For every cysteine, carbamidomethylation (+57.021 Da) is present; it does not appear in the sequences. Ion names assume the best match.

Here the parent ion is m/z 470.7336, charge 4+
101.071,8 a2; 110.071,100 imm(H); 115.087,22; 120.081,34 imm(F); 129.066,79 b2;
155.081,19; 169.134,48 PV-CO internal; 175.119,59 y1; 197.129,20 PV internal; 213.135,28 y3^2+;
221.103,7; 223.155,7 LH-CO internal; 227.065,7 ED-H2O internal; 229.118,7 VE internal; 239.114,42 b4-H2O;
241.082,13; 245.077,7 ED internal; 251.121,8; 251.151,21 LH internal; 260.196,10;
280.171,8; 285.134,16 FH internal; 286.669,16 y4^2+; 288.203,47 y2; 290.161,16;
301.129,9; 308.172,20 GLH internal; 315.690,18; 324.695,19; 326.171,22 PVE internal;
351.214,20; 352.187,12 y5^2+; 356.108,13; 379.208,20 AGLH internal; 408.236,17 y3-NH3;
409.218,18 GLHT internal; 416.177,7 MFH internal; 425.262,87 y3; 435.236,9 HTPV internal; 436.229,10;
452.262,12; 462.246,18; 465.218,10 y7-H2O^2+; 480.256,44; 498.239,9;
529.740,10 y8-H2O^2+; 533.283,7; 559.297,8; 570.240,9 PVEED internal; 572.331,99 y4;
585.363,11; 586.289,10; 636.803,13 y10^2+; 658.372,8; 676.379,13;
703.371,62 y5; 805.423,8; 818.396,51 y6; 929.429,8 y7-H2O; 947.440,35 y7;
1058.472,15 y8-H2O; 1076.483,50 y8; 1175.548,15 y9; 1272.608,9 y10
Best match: GAAGLHTPVEEDMFHLR (secure, 99%)
Formula: C82H126N24O25S
Calculated monoisotopic mass: 1878.9047 Da
Explained intensity: 77%
Bonds covered: 11 of 16
Neutral mass: 1878.905 Da
Stretches of unproven order: G1-A2, A3-T7

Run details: Experimental condition: run type: standard. The fragments were produced by HCD. Origin: chemical peptide synthesis.